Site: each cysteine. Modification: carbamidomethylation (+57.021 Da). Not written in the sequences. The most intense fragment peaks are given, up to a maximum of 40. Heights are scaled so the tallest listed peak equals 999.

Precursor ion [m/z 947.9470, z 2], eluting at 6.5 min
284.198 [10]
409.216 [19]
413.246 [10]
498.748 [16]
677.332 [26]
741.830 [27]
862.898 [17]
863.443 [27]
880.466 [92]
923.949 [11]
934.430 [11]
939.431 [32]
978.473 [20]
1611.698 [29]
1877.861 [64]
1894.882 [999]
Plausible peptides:
  AVIEEENDDSVREFSR (confidence 90%)
Modifications: none | Elemental formula: C78H123N23O32 | Calculated mass: 1893.8704 Da | Species: Saccharomyces cerevisiae | Neutral mass: 1893.879 Da | Peptide ends: one end was not made by the enzyme | Stretches of unproven order: A1-V2, E5-D9, S10-E13, F14-R16
Marked peaks: y3 at 409.216; y7 at 880.466; y12^2 at 741.830; y13 at 1611.698; y14^2 at 862.898; b3 at 284.198; b4 at 413.246; y5-17 at 677.332; y7-17 at 863.443; y8-17 at 978.473; p-17^2 at 939.431; p at 1894.882

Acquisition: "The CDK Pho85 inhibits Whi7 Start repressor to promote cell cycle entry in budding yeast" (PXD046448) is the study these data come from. Origin (species): Saccharomyces cerevisiae. Sample details: genotype: wild type. Proteolysis was carried out with trypsin.